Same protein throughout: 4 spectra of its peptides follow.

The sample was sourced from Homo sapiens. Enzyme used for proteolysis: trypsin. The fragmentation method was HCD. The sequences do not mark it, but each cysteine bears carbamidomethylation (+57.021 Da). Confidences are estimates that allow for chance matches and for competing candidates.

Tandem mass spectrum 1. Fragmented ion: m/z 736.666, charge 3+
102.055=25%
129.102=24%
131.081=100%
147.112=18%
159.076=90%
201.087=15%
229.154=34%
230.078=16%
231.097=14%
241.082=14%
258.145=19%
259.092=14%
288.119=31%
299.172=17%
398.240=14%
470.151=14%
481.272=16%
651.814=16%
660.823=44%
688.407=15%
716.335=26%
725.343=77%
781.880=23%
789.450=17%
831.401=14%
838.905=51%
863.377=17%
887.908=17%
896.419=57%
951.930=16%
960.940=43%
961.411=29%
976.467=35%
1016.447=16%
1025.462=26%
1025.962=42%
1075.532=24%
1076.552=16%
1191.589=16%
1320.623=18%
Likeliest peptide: SAEEDNLEEDDTATSGRGLAK
ID confidence: 99%
Other contenders: -
Fragment assignments:
mz,ion
147.112,y1
688.407,y7
789.450,y8
481.272,y10(2+)
1191.589,y12
1320.623,y13
660.823,y13(2+)
725.343,y14(2+)
781.880,y15(2+)
838.905,y16(2+)
896.419,y17(2+)
960.940,y18(2+)
1025.462,y19(2+)
159.076,b2
288.119,b3
129.102,y1-H2O
651.814,y13-H2O(2+)
716.335,y14-H2O(2+)
887.908,y17-NH3(2+)
951.930,y18-H2O(2+)
1016.447,y19-H2O(2+)
131.081,a2
201.087,AE internal
230.078,DN internal
231.097,EE-CO internal
241.082,EE-H2O internal
259.092,EE internal
102.055,E immonium
1025.962,y19(2+) isotope

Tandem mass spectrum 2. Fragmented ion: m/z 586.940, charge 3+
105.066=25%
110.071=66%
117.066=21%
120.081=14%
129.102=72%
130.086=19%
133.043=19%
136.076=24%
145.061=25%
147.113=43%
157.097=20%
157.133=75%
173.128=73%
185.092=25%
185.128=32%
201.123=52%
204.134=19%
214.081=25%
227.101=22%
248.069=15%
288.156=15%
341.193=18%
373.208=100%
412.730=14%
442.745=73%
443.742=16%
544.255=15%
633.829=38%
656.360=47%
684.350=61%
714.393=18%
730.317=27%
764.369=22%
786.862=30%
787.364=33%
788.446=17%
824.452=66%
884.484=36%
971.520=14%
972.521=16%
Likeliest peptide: GSSCTGTFHPAPSVPEK
ID confidence: 99%
Other contenders: -
Fragment assignments:
mz,ion
147.113,y1
373.208,y3
656.360,y6
824.452,y8
412.730,y8(2+)
633.829,y12(2+)
684.350,y13(2+)
764.369,y14(2+)
145.061,b2
129.102,y1-H2O
130.086,y1-NH3
214.081,b3-H2O
117.066,a2
157.097,PS-CO internal
185.092,PS internal
227.101,PE internal
248.069,SC internal
110.071,H immonium
120.081,F immonium
133.043,C(cam) immonium

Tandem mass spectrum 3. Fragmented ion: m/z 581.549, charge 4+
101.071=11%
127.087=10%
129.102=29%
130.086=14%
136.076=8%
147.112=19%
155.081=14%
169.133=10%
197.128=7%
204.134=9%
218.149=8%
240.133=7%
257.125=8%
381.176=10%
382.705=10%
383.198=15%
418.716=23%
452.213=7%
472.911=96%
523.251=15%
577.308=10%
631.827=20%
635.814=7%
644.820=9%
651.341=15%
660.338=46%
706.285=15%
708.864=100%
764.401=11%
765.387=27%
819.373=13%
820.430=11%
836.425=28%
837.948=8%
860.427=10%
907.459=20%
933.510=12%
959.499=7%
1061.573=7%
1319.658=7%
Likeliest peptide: AGQKPPADAAPGGGSGALSRPGFEK
ID confidence: 99%
Other contenders: -
Fragment assignments:
mz,ion
147.112,y1
820.430,y7
933.510,y8
1061.573,y10
631.827,y13(2+)
660.338,y14(2+)
708.864,y15(2+)
472.911,y15(3+)
257.125,b3
765.387,b8
383.198,b8(2+)
836.425,b9
418.716,b9(2+)
907.459,b10
129.102,y1-H2O
130.086,y1-NH3
101.071,a2
127.087,PG-CO internal
155.081,PG internal
240.133,AAP internal
381.176,PPAD internal
452.213,PPADA internal
523.251,PPADAA internal

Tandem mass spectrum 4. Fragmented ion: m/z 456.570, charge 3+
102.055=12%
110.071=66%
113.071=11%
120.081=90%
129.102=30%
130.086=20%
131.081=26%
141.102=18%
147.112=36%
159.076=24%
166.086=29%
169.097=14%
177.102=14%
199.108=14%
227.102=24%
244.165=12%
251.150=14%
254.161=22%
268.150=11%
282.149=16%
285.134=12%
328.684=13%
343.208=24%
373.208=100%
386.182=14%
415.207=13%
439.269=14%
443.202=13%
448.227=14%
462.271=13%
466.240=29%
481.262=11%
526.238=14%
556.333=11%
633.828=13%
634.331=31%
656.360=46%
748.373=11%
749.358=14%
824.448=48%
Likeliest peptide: TGTFHPAPSVPEK
ID confidence: 99%
Other contenders: -
Fragment assignments:
mz,ion
147.112,y1
373.208,y3
656.360,y6
328.684,y6(2+)
824.448,y8
481.262,y9(2+)
633.828,y12(2+)
159.076,b2
129.102,y1-H2O
130.086,y1-NH3
526.238,b5-H2O
131.081,a2
141.102,PA-CO internal
169.097,PA internal
199.108,PE-CO internal
227.102,PE internal
285.134,FH internal
386.182,TFH internal
443.202,GTFH internal
102.055,E immonium
110.071,H immonium
120.081,F immonium

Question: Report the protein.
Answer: Protein bassoon (BSN, Q9UPA5).